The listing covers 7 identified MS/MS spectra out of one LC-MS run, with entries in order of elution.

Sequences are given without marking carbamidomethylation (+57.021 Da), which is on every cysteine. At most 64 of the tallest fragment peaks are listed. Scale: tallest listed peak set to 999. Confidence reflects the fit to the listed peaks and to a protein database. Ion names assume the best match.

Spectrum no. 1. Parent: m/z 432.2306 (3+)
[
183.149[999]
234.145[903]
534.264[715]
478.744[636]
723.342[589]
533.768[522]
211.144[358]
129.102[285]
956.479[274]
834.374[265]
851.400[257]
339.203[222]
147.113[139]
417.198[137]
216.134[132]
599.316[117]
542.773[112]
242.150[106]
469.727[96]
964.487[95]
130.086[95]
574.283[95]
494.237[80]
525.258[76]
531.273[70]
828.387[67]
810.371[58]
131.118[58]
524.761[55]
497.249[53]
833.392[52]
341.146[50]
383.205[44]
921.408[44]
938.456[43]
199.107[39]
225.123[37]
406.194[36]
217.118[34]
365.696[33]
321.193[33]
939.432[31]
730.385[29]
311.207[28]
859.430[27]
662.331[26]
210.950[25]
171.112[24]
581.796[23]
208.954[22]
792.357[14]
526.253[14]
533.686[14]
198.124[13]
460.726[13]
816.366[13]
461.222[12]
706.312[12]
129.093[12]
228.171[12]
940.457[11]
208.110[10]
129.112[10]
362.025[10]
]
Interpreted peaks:
147.113 → y1 +K
234.145 → y2 +S
406.194 → y4 +GD
574.283 → y6 +PA
730.385 → y7 +R
365.696 → y7²⁺
859.430 → y8 +E
956.479 → y9 +P
478.744 → y9²⁺
542.773 → y10²⁺ +Q
599.316 → y11²⁺ +I
211.144 → b2 +PI
339.203 → b3 +Q
531.273 → b10²⁺
129.102 → y1-H2O
130.086 → y1-NH3
216.134 → y2-H2O
217.118 → y2-NH3
533.768 → y10-H2O²⁺
534.264 → y10-NH3²⁺
321.193 → b3-H2O
183.149 → a2
311.207 → a3
242.150 → internal IQ
341.146 → internal PAGD
383.205 → internal PER
129.112 → R immonium
Top candidate: PIQPERPAGDSK (secure, 99%)
Modified residues: none
Elemental formula: C55H91N17O19
Calculated mass: 1293.6677 Da
Mass error: +1.7 ppm
Bond coverage: 9 of 11
Neutral mass: 1293.670 Da

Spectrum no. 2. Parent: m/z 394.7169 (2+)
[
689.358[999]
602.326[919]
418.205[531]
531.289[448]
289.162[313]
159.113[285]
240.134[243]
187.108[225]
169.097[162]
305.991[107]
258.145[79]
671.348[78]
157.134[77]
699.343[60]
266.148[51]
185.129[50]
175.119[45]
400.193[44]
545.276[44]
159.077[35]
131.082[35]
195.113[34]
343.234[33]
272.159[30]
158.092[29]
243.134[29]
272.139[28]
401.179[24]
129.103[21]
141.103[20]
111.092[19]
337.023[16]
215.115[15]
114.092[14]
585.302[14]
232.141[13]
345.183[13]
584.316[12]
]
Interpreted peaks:
175.119 → y1 +R
232.141 → y2 +G
289.162 → y3 +G
418.205 → y4 +E
531.289 → y5 +L
266.148 → y5²⁺
602.326 → y6 +A
689.358 → y7 +S
345.183 → y7²⁺
187.108 → b2 +VS
258.145 → b3 +A
158.092 → y1-NH3
215.115 → y2-NH3
272.139 → y3-NH3
400.193 → y4-H2O
401.179 → y4-NH3
584.316 → y6-H2O
585.302 → y6-NH3
671.348 → y7-H2O
169.097 → b2-H2O
240.134 → b3-H2O
159.113 → a2
131.082 → internal SA-CO
157.134 → internal AL-CO
159.077 → internal SA
185.129 → internal AL
243.134 → internal LE
272.159 → internal SAL
Top candidate: VSALEGGR (secure, 99%)
Modified residues: none
Elemental formula: C32H57N11O12
Calculated mass: 787.4188 Da
Mass error: +0.5 ppm
Bond coverage: 7 of 7
Neutral mass: 787.419 Da

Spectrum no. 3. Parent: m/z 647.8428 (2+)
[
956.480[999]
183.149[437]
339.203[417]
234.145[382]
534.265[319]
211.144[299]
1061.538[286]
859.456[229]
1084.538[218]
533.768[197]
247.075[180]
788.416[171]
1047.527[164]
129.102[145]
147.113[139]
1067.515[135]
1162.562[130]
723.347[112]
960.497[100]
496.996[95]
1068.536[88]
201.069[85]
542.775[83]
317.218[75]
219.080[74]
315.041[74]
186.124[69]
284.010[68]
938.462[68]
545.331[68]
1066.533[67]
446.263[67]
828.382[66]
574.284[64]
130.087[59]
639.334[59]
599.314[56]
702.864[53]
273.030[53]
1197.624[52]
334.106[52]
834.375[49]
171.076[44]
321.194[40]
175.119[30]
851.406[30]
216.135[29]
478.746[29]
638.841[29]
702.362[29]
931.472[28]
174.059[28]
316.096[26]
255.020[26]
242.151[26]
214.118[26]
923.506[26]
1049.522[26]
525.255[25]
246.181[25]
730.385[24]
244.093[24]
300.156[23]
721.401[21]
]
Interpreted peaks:
147.113 → y1 +K
234.145 → y2 +S
574.284 → y6
730.385 → y7 +R
956.480 → y9 +PE
478.746 → y9²⁺
1084.538 → y10 +Q
542.775 → y10²⁺
1197.624 → y11 +I
599.314 → y11²⁺
211.144 → b2 +PI
339.203 → b3 +Q
721.401 → b6 +PER
1061.538 → b10
129.102 → y1-H2O
130.087 → y1-NH3
216.135 → y2-H2O
938.462 → y9-H2O
1066.533 → y10-H2O
1067.515 → y10-NH3
533.768 → y10-H2O²⁺
534.265 → y10-NH3²⁺
321.194 → b3-H2O
183.149 → a2
638.841 → precursor-H2O²⁺
639.334 → precursor-NH3²⁺
242.151 → internal IQ
244.093 → internal AGD
Top candidate: PIQPERPAGDSK (secure, 99%)
Modified residues: none
Elemental formula: C55H91N17O19
Calculated mass: 1293.6677 Da
Mass error: +2.6 ppm
Bond coverage: 7 of 11
Neutral mass: 1293.671 Da

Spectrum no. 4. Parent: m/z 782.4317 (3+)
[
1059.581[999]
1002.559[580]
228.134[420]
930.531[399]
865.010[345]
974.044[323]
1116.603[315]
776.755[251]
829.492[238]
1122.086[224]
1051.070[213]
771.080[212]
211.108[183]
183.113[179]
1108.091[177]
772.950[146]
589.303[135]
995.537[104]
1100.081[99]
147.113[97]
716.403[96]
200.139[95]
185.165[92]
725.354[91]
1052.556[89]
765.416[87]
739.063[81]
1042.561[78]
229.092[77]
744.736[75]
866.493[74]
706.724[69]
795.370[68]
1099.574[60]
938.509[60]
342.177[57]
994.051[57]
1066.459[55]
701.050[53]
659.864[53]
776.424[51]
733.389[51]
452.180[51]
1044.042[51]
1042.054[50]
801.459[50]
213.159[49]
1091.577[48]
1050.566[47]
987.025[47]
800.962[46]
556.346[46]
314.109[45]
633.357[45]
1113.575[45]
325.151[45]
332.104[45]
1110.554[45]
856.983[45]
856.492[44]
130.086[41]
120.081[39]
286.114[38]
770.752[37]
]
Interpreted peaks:
147.113 → y1 +K
633.357 → y5
1091.577 → y9
659.864 → y11²⁺ +AR
716.403 → y12²⁺ +I
772.950 → y13²⁺ +I
829.492 → y14²⁺ +L
865.010 → y15²⁺ +A
930.531 → y16²⁺ +M
974.044 → y17²⁺ +S
1002.559 → y18²⁺ +G
1059.581 → y19²⁺ +N
706.724 → y19³⁺
1116.603 → y20²⁺ +N
744.736 → y20³⁺
228.134 → b2 +LN
342.177 → b3 +N
1100.081 → b20²⁺
130.086 → y1-NH3
856.492 → y15-NH3²⁺
994.051 → y18-NH3²⁺
1050.566 → y19-H2O²⁺
1051.070 → y19-NH3²⁺
1108.091 → y20-NH3²⁺
211.108 → b2-NH3
325.151 → b3-NH3
200.139 → a2
776.424 → precursor-H2O³⁺
776.755 → precursor-NH3³⁺
229.092 → internal NN
286.114 → internal NNG
120.081 → F immonium
Top candidate: LNNGSMALIIARNTSRPEFIK (secure, 99%)
Modified residues: none
Elemental formula: C102H173N31O30S
Calculated mass: 2344.2685 Da
Mass error: +2.0 ppm
Bond coverage: 13 of 20
Neutral mass: 2344.273 Da

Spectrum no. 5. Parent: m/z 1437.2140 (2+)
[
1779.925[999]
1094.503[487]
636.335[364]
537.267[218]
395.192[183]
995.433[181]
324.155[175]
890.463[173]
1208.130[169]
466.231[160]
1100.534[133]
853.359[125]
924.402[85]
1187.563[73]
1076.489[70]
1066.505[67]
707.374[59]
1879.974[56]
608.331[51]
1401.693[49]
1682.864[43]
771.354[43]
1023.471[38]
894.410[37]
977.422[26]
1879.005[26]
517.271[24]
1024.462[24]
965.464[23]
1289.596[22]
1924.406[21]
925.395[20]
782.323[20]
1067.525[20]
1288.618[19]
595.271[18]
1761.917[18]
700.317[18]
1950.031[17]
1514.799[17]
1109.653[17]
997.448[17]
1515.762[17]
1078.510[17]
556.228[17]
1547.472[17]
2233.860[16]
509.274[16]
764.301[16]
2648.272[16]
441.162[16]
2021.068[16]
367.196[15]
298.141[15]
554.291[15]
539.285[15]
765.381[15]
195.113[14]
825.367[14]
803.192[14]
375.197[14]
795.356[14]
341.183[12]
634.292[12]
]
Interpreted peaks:
375.197 → y3 +AER
517.271 → y5 +AA
1100.534 → y10
1187.563 → y11 +S
1401.693 → y13 +LT
1514.799 → y14 +L
1682.864 → y16 +PA
1779.925 → y17 +P
890.463 → y17²⁺
1879.005 → y18 +V
1950.031 → y19 +A
2021.068 → y20 +A
1208.130 → y24²⁺
556.228 → b5
782.323 → b7 +PE
853.359 → b8 +A
924.402 → b9 +A
995.433 → b10 +A
1094.503 → b11 +V
1288.618 → b13 +PP
1761.917 → y17-H2O
441.162 → b4-H2O
764.301 → b7-H2O
977.422 → b10-H2O
1076.489 → b11-H2O
825.367 → a8
1066.505 → a11
195.113 → internal PP
298.141 → internal EAP
324.155 → internal PPE
395.192 → internal EAPP
466.231 → internal PPEAA
537.267 → internal PPEAAA
539.285 → internal PEAAAV
Top candidate: EEEAPPEAAAVPPALLTSPQQTEAAAER (secure, 99%)
Modified residues: none
Elemental formula: C123H197N33O46
Calculated mass: 2872.4090 Da
Mass error: +1.5 ppm
Bond coverage: 15 of 27
Neutral mass: 2872.413 Da

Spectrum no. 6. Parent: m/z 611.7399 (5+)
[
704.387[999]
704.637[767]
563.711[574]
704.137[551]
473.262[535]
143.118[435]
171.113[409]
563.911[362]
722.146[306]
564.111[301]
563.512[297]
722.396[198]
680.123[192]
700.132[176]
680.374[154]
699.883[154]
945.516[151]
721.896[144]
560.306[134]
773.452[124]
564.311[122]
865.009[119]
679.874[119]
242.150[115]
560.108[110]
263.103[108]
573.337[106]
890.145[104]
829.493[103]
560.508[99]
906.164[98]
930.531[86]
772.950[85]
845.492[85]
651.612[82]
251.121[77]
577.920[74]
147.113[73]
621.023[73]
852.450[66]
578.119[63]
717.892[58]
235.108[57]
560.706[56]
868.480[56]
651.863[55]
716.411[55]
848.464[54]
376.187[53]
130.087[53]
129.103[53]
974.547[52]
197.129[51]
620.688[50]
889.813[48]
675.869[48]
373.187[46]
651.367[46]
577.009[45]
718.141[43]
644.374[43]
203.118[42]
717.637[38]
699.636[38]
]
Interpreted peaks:
147.113 → y1 +K
716.411 → y12²⁺
772.950 → y13²⁺ +I
829.493 → y14²⁺ +L
865.009 → y15²⁺ +A
577.009 → y15³⁺
930.531 → y16²⁺ +M
620.688 → y16³⁺
906.164 → y24³⁺
563.512 → y25⁵⁺ +P
171.113 → b2 +GL
242.150 → b3 +A
129.103 → y1-H2O
130.087 → y1-NH3
143.118 → a2
563.711 → y25⁵⁺ iso1
563.911 → y25⁵⁺ iso2
564.111 → y25⁵⁺ iso3
621.023 → y16³⁺ iso1
773.452 → y13²⁺ iso1
Top candidate: GLAPNTRLNNGSMALIIARNTSRPEFIK (probable, 90%)
Modified residues: none
Elemental formula: C132H224N42O39S
Calculated mass: 3053.6557 Da
Mass error: +2.4 ppm
Bond coverage: 9 of 27
Neutral mass: 3053.663 Da

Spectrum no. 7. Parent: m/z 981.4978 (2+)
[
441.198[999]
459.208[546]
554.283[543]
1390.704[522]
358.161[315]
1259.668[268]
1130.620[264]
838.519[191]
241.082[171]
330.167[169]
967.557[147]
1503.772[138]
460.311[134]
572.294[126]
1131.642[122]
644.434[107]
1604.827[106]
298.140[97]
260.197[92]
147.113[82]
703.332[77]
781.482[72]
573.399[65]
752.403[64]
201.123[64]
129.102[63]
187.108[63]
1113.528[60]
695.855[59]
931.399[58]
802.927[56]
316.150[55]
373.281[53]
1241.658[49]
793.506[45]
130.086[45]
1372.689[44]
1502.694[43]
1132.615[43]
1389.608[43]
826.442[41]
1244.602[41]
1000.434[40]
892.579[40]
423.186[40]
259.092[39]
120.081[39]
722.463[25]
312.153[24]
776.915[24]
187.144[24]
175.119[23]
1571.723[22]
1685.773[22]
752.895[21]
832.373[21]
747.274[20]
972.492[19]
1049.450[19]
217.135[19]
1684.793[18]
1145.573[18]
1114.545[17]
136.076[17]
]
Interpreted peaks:
147.113 → y1 +K
260.197 → y2 +L
373.281 → y3 +L
460.311 → y4 +S
573.399 → y5 +L
644.434 → y6 +A
781.482 → y7 +H
838.519 → y8 +G
967.557 → y9 +E
1130.620 → y10 +Y
1259.668 → y11 +E
1390.704 → y12 +M
695.855 → y12²⁺
1503.772 → y13 +I
752.403 → y13²⁺
1604.827 → y14 +T
802.927 → y14²⁺
259.092 → b2 +(+42.01)-TD
358.161 → b3 +V
459.208 → b4 +T
572.294 → b5 +I
703.332 → b6 +M
832.373 → b7 +E
1389.608 → b12
1502.694 → b13 +L
129.102 → y1-H2O
130.086 → y1-NH3
1241.658 → y11-H2O
1372.689 → y12-H2O
241.082 → b2-H2O
441.198 → b4-H2O
554.283 → b5-H2O
1571.723 → b14-H2O
1684.793 → b15-H2O
330.167 → a3
972.492 → precursor-H2O²⁺
201.123 → internal VT
298.140 → internal DVT-H2O
316.150 → internal DVT
136.076 → Y immonium
Top candidate: (+42.01)-TDVTIMEYEGHALSLLK (secure, 99%)
Modified residues: acetylation on the N-terminus
Elemental formula: C87H140N20O29S
Calculated mass: 1960.9816 Da
Mass error: -0.3 ppm
Bond coverage: 15 of 16
Neutral mass: 1960.981 Da

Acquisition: The sample was sourced from Homo sapiens. Digestion protease: trypsin. Ions fragmented via HCD.